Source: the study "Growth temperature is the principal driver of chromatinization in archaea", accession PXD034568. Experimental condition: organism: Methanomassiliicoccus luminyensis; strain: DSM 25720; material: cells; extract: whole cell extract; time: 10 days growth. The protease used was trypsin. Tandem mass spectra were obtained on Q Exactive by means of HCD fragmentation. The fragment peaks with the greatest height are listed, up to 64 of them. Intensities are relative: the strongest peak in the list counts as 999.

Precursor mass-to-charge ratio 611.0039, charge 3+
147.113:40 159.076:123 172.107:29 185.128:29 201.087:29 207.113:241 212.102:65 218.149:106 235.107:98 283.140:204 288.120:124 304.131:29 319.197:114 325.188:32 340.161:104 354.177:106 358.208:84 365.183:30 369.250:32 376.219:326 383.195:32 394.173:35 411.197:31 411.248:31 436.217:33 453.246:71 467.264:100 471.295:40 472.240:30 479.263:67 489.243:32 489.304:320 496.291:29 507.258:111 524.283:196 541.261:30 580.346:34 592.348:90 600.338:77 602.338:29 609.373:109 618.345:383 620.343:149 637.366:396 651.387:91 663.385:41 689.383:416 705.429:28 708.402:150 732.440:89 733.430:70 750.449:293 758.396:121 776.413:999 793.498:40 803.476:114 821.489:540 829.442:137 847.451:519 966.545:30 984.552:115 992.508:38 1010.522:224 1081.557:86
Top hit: LGPGQALLAYASAELGTAK
Match probability: 99%
Modifications: none
Share of listed intensity explained: 90%
Cleavages seen: 15 of 18
From protein: DNA-directed RNA polymerase subunit Rpo3 (rpo3, R9T5Y4)
Position in protein: 141-159
Measured neutral mass: 1829.990 Da
Order not fixed by the main ion series: L1-G4
Ions assigned: 147.113 [y1], 159.076 [AS internal], 185.128 [AL internal], 201.087 [AE internal], 207.113 [AY-28 internal], 212.102 [GPG internal], 218.149 [y2], 235.107 [AY internal], 283.140 [PGQ internal], 288.120 [SAE internal], 319.197 [y3], 325.188 [b4], 340.161 [GPGQ internal], 354.177 [PGQA internal], 358.208 [y4-18], 369.250 [ALLA internal], 376.219 [y4], 436.217 [b5-17], 453.246 [b5], 467.264 [PGQAL internal], 471.295 [y5-18], 489.304 [y5], 496.291 [a6], 507.258 [b6-17], 524.283 [b6], 580.346 [PGQALL internal], 600.338 [y6-18], 609.373 [a7], 618.345 [y6], 620.343 [b7-17], 637.366 [b7], 689.383 [y7], 732.440 [b8-18], 733.430 [b8-17], 750.449 [b8], 758.396 [y8-18], 776.413 [y8], 803.476 [b9-18], 821.489 [b9], 829.442 [y9-18], 847.451 [y9], 966.545 [b10-18], 984.552 [b10], 992.508 [y10-18], 1010.522 [y10], 1081.557 [y11]